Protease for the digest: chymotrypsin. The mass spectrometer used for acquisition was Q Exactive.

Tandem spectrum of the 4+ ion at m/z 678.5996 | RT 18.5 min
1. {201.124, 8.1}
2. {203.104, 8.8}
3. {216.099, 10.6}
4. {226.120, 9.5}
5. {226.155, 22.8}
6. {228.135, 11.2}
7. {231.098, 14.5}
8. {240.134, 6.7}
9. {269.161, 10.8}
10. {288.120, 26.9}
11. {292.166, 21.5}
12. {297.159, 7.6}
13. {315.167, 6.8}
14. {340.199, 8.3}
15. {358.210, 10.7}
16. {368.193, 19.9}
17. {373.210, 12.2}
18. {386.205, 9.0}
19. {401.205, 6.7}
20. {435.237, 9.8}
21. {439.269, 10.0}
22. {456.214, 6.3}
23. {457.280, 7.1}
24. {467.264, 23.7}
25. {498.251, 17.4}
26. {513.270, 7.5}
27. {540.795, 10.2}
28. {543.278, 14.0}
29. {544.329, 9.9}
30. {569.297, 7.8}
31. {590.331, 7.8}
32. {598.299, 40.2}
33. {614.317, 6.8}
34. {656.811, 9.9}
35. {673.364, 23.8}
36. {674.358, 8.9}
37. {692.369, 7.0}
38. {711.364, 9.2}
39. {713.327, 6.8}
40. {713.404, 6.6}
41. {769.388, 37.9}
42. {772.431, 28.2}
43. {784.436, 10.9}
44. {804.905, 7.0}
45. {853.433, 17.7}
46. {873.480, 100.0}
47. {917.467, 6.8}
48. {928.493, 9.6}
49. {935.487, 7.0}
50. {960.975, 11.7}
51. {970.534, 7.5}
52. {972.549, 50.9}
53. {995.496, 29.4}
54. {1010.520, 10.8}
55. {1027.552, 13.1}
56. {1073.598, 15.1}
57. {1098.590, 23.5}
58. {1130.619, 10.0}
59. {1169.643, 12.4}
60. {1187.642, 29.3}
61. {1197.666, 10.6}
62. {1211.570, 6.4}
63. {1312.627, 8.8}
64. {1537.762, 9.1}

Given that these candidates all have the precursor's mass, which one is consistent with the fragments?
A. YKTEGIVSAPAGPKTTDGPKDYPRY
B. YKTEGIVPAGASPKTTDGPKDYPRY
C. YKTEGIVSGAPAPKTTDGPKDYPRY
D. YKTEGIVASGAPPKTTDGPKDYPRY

Option: C; peptide: YKTEGIVSGAPAPKTTDGPKDYPRY. b and y ion matches: 17 for A, 16 for B, 21 for C and 18 for D.

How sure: confident
Peaks accounted for: 216.10 is internal SGA; 226.12 is internal GAP; 240.13 is internal APA; 288.12 is internal TEG; 292.17 is b2; 297.16 is internal GAPA; 315.17 is internal VSGA; 401.21 is internal TEGI; 435.24 is y3; 467.26 is b14^3; 498.25 is y8^2; 513.27 is y13^3; 543.28 is b11-H2O^2; 569.30 is y15^3; 598.30 is y4; 656.81 is y11^2; 674.36 is b6-H2O; 692.37 is b6; 713.33 is y5; 769.39 is y13^2; 804.91 is y14^2; 853.43 is y15^2; 917.47 is y17^2; 935.49 is b9; 960.98 is y18^2; 995.50 is y8; 1010.52 is y19^2; 1211.57 is y10; 1312.63 is y11; 1537.76 is y13